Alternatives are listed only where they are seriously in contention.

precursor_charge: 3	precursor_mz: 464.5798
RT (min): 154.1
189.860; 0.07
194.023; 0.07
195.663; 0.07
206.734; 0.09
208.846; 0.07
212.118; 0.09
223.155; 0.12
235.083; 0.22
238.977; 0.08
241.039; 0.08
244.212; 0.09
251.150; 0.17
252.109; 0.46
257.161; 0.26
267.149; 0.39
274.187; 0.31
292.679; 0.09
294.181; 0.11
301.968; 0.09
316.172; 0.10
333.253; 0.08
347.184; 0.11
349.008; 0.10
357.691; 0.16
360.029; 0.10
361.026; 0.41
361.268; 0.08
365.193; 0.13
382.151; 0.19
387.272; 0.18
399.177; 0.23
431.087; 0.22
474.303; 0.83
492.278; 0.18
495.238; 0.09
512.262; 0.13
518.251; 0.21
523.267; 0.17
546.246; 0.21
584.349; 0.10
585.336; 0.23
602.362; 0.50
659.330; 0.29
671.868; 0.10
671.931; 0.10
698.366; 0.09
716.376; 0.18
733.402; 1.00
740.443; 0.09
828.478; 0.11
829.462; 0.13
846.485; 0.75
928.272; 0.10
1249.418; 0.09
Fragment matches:
274.187: y2 +VR
387.272: y3 +I
474.303: y4 +S
602.362: y5 +Q
733.402: y6 +M
846.485: y7 +L
492.278: y8^2 +H
546.246: b4
659.330: b5 +L
257.161: y2-NH3
584.349: y5-H2O
585.336: y5-NH3
292.679: y5-H2O^2
716.376: y6-NH3
828.478: y7-H2O
829.462: y7-NH3
267.149: a2
518.251: a4
223.155: int(HL-CO)
251.150: int(HL)
252.109: int(NH)
365.193: int(NHL)
399.177: int(FNH)
512.262: int(FNHL)
Match: FFNHLMQSIVR [99%]
PTMs: none; Molecular formula: C64H98N18O15S; Calculated mass: 1390.7180 Da; Precursor error: -0.3 ppm; Explained intensity: 67%; Cleavages seen: 7 of 10; Protein: Transcription antitermination protein NusB (nusB, Q8KBS4); Stretches of unproven order: F1-N3, V10-R11

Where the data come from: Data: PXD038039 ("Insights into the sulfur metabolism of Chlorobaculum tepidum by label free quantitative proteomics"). Species: Chlorobaculum tepidum TLS. Experimental condition: material: whole cell lysate; time: 40 hours post incubation. The digest was prepared with trypsin. Tandem mass spectra were obtained by HCD.